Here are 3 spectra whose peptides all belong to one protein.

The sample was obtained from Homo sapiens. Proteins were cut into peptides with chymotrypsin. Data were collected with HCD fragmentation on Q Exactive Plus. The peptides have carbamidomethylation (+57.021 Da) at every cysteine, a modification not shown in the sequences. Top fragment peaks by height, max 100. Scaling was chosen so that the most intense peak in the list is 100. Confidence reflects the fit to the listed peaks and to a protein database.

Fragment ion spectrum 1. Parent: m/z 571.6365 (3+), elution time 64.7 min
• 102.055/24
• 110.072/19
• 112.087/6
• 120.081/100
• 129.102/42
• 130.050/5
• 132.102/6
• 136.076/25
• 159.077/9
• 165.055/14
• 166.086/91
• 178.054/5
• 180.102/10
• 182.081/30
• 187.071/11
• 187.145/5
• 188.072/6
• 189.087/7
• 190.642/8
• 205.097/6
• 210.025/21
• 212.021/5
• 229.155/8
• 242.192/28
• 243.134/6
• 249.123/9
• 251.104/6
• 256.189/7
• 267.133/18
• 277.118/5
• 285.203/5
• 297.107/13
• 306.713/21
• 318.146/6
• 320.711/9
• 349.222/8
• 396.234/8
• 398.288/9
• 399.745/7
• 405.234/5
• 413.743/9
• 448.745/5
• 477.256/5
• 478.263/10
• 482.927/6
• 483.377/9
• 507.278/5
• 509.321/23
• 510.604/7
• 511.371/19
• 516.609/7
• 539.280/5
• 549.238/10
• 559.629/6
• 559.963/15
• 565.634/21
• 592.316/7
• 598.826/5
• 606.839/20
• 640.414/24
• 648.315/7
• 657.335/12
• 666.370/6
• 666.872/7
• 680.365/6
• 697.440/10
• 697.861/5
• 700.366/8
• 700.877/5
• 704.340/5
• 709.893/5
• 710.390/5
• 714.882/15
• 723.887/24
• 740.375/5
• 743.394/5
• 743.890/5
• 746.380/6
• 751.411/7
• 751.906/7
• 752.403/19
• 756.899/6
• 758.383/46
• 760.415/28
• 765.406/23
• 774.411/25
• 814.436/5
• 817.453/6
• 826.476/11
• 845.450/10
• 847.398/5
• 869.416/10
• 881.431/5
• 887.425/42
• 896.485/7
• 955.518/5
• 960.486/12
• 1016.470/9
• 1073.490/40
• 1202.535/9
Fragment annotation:
y1 166.086
y2 267.133
y5 657.335
y6 758.383
y7 887.425
y8 1016.470
y9 1073.490
y10 1202.535
b2 285.203
b3 398.288
b4 511.371
b4^2 256.189
b5 640.414
b5^2 320.711
b6 697.440
b6^2 349.222
b7 826.476
b7^2 413.743
b8 955.518
b8^2 478.263
b10^2 606.839
b11^2 680.365
b12^2 723.887
b13^2 774.411
y2-H2O 249.123
y6-H2O 740.375
y7-H2O 869.416
b3-H2O^2 190.642
b7-NH3^2 405.234
b12-H2O^2 714.882
b13-H2O^2 765.406
a4 483.377
prec-H2O^3 565.634
internal-EG-CO 159.077
internal-EG 187.071
internal-ST 189.087
internal-LE 243.134
Imm-E 102.055
Imm-R-NH3 112.087
Imm-F 120.081
Likeliest peptide: RKLLEGEETRFSTF - 0.99

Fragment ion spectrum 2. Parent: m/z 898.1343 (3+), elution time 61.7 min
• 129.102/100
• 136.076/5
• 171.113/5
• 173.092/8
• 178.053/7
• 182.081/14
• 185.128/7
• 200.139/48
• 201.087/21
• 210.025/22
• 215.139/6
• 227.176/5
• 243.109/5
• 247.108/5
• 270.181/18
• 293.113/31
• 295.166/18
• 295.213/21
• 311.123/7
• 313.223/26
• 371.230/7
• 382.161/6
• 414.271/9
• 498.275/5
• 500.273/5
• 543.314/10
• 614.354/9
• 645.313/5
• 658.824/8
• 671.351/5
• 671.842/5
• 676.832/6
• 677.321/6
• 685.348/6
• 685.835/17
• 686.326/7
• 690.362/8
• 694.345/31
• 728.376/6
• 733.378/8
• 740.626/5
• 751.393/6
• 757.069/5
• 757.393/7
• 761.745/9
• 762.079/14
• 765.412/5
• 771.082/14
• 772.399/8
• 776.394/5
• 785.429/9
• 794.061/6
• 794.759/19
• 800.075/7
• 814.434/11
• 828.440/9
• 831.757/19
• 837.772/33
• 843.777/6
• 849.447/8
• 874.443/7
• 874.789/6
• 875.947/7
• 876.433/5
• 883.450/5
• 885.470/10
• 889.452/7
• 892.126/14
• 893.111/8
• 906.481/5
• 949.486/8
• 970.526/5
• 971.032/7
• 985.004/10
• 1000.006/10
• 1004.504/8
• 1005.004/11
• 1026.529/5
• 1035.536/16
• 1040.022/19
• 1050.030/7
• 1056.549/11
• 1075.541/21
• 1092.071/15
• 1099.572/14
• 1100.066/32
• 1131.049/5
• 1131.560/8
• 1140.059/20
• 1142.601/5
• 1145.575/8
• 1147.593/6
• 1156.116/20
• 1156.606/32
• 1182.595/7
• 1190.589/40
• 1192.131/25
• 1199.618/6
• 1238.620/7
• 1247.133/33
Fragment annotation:
y1 182.081
y2 311.123
y3 382.161
y12^2 690.362
y15^2 875.947
y17^2 1004.504
y18^2 1040.022
y19^2 1075.541
y20^2 1140.059
y21^2 1190.589
y21^3 794.061
y22^2 1247.133
y22^3 831.757
b2 200.139
b3 313.223
b4 414.271
b5 543.314
b6 614.354
b8 814.434
b17^2 906.481
b18^2 970.526
b20^2 1099.572
b21^2 1156.116
y2-H2O 293.113
y20-H2O^2 1131.049
y22-NH3^2 1238.620
b3-H2O 295.213
b21-NH3^2 1147.593
prec-H2O^3 892.126
internal-KEEI 500.273
Imm-Y 136.076
b18^2+i 971.032
y17^2+i 1005.004
b20^2+i 1100.066
y20-H2O^2+i 1131.560
Likeliest peptide: AKLTEAAEQNKEAIRSAKEEIAEY - 0.99

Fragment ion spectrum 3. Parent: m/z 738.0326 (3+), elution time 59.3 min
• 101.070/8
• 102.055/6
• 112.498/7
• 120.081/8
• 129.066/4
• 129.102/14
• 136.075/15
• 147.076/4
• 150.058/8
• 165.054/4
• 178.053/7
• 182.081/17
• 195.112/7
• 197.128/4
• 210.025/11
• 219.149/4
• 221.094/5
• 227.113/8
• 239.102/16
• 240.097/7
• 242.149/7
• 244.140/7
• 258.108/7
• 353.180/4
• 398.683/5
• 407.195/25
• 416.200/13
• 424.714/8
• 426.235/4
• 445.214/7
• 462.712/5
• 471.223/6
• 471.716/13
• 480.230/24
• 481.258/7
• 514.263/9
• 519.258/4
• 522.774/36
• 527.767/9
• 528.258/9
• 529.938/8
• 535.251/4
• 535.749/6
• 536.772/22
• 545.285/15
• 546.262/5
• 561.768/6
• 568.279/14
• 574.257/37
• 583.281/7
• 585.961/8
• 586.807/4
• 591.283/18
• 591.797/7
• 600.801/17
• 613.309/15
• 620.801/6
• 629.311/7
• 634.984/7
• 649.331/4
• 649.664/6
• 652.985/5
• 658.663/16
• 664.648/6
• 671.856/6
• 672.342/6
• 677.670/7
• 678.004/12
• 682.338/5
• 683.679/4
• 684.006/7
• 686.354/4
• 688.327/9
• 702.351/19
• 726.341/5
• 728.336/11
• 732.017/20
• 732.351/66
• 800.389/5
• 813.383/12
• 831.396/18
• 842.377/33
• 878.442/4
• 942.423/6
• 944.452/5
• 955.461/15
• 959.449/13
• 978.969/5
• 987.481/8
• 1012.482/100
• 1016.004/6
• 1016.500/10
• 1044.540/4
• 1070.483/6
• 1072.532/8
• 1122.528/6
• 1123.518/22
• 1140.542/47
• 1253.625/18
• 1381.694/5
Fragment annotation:
y1 182.081
y2 239.102
y5 613.309
y6 728.336
y7 842.377
y8 955.461
y9 1012.482
y10 1140.542
y11 1253.625
y12 1381.694
b2 244.140
b4 445.214
b5 574.257
b6 702.351
b7 831.396
b7^2 416.200
b8 959.449
b8^2 480.230
b9 1072.532
b9^2 536.772
b10^2 600.801
b11^2 629.311
b14^2 800.389
b15^2 878.442
b18^2 1016.004
y10-H2O 1122.528
y10-NH3 1123.518
y10-H2O^2 561.768
y12-H2O^2 682.338
b2-NH3 227.113
b7-H2O 813.383
b7-H2O^2 407.195
b8-NH3 942.423
b8-H2O^2 471.223
b8-NH3^2 471.716
b9-H2O^2 527.767
b9-NH3^2 528.258
b10-H2O^2 591.797
b11-NH3^2 620.801
b17-NH3^2 978.969
a5 546.262
a9 1044.540
prec-NH3^3 732.351
internal-AG 129.066
internal-EQ-H2O 240.097
internal-QL 242.149
internal-EQ 258.108
Imm-Q 101.070
Imm-E 102.055
Imm-F 120.081
Imm-Y 136.075
b18^2+i 1016.500
Likeliest peptide: SRSNEKEQLQGLNDRFAGY - 0.99

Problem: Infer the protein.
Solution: Neurofilament medium polypeptide (NEFM, P07197).

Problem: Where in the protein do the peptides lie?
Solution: SRSNEKEQLQGLNDRFAGY (97-115), AKLTEAAEQNKEAIRSAKEEIAEY (297-320), RKLLEGEETRFSTF (402-415).

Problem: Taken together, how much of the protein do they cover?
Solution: Coverage: 57 of 916 residues, 6%.